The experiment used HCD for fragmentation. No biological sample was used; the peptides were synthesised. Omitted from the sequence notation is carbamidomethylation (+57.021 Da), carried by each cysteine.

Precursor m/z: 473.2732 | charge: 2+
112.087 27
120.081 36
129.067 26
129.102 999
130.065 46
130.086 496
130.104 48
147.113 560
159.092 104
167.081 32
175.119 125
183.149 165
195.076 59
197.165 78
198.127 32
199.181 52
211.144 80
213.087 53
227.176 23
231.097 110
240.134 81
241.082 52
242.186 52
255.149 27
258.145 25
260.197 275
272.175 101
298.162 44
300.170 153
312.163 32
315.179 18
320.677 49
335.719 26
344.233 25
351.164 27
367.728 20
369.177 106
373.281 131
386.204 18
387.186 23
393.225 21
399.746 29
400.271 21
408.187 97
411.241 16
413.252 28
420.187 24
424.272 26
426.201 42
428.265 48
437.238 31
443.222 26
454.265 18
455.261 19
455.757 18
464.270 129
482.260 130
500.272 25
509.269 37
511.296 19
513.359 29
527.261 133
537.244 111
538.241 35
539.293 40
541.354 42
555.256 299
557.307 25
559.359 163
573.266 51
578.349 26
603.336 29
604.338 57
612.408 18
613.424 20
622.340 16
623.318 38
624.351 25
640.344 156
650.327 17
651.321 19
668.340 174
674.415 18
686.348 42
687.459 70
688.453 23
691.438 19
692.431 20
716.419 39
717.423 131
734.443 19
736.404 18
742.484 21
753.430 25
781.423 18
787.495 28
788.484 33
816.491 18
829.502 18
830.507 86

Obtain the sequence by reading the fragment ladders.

The precursor ion at m/z 473.2732 carries charge 2+, so its neutral mass is 944.532 Da.

In the y series, reading runs from the C-terminus and begins at water plus a proton (19.018):
y1 147.113: +128.095 = K
y2 260.197: +113.084 = L/I
y3 373.281: +113.084 = L/I
y4 559.359: +186.078 = W
y5 687.459: +128.100 = K
y6 816.491: +129.032 = E
Beyond the last y ion, up to the whole peptide (MH+): 129.05 = E

From a start of one proton (1.007), the b ions read from the N-terminal end:
b ion 387.186: +386.179 = residues not identified by this step
b ion 573.266: +186.080 = W
b ion 686.348: +113.082 = L/I
Between the last b ion and the whole peptide (MH+ - H2O): 241.18 = a gap that may be K + L/I (this step gives no order)

The peptide matched here is EEKWLLK; its mass is calculated as 944.533 Da. The ladders do not distinguish L from I.

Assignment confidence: 0.99
Assigned peaks: {"129.10": "y1-H2O", "130.09": "y1-NH3", "130.10": "y1-H2O 13C", "147.11": "y1", "159.09": "imm(W)", "231.10": "a2", "241.08": "b2-H2O", "242.19": "y2-H2O", "260.20": "y2", "335.72": "y5-NH3++", "344.23": "y5++", "369.18": "b3-H2O", "373.28": "y3", "387.19": "b3", "399.75": "y6-H2O++", "413.25": "int WLL", "428.27": "int KWL", "464.27": "p-H2O++", "555.26": "b4-H2O", "557.31": "int EKWL", "559.36": "y4", "573.27": "b4", "668.34": "b5-H2O", "686.35": "b5", "687.46": "y5", "781.42": "b6-H2O", "816.49": "y6"}